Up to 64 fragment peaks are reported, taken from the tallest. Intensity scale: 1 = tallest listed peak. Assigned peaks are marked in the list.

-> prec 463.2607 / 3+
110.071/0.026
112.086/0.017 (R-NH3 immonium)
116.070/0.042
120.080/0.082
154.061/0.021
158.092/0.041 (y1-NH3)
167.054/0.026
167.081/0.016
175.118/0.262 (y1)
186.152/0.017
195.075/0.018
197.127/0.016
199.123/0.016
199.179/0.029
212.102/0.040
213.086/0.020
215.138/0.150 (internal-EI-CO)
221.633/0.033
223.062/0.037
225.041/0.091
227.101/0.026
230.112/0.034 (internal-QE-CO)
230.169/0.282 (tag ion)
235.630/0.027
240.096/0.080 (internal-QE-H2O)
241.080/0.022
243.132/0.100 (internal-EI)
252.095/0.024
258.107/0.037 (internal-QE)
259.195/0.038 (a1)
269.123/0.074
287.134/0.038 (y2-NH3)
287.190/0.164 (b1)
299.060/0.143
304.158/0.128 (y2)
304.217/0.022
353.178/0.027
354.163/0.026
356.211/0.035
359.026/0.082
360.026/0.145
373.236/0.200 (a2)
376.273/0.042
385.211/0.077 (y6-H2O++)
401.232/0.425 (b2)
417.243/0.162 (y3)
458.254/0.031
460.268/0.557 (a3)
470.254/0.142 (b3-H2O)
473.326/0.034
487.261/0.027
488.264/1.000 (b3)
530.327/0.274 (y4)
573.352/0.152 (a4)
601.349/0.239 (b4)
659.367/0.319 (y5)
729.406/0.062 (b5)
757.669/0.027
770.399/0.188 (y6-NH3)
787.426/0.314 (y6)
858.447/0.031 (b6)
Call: (tmt)-GNSLQEILER, 0.99
Elemental formula: C56[13C]4H103N16[15N]O20
Precursor error: -4.8 ppm
Intensity explained: 80%
Bonds covered: 9 of 9
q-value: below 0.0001
Neutral mass: 1386.760 Da

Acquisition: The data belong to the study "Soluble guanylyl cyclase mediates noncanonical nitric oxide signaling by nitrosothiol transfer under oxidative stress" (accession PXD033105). Organisms in this study: Mus musculus and Rattus norvegicus. The study asks how soluble guanylyl cyclase (GC1) alpha subunit transfers nitrosothiols to other proteins (transnitrosation) under oxidative stress, including to oxidized thioredoxin 1 and RhoA. Cysteine S-nitrosation targets were identified by TMT-labelled quantitative proteomics with biotin-switch enrichment of modified peptides. Protein cleavage by trypsin. Data acquired on Q Exactive HF.